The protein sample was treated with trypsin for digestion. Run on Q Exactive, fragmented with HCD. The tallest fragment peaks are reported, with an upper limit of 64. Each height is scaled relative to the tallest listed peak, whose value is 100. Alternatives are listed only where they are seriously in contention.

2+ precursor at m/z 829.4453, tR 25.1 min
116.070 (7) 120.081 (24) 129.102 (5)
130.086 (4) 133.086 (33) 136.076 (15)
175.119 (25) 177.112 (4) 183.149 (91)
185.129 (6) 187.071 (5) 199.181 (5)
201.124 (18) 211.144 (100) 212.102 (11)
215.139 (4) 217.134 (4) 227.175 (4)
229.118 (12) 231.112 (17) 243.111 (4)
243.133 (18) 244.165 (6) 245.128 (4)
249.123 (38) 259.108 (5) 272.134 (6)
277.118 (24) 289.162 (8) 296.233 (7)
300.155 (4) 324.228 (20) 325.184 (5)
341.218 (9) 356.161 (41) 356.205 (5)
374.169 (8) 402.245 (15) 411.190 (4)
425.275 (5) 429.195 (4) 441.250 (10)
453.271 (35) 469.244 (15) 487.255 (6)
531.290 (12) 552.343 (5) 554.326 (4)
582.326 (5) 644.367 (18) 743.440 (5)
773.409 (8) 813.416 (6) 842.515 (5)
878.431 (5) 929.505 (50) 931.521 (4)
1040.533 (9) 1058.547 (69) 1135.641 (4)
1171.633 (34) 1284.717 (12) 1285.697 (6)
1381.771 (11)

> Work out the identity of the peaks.
211.144 (internal PL), 183.149 (internal PL-CO), 1058.547 (y9), 929.505 (y8), 356.161 (b3-H2O), 249.123 (a2), 453.271 (internal PLIE), 1171.633 (y10), 175.119 (y1), 277.118 (b2), 120.081 (imm(F)), 324.228 (internal PLI), 644.367 (y5), 243.133 (internal IE), 201.124 (internal EV-CO), 402.245 (y3), 469.244 (b4-H2O), 531.290 (y4), 1284.717 (y11), 229.118 (internal EV), 1381.771 (y12), 1040.533 (y9-H2O), 374.169 (b3), 773.409 (y6), 289.162 (y2), 487.255 (b4), 813.416 (y7-NH3), 272.134 (y2-NH3), 187.071 (internal GE), 552.343 (internal PLIEV), 199.181 (internal LI-CO), 259.108 (b2-H2O), 582.326 (b5-H2O), 215.139 (internal IE-CO), 227.175 (internal LI), 300.155 (internal GEL), 429.195 (internal GELE), 245.128 (internal FP), 217.134 (internal FP-CO)

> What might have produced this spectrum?
EFPLIEVGELELNR (near certain, 99%)

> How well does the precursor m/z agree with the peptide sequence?
With a calculated m/z of 829.4434, the error comes to +2.3 ppm.

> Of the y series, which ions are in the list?
y1, y2, y3, y4, y5, y6, y8, y9, y10, y11 and y12.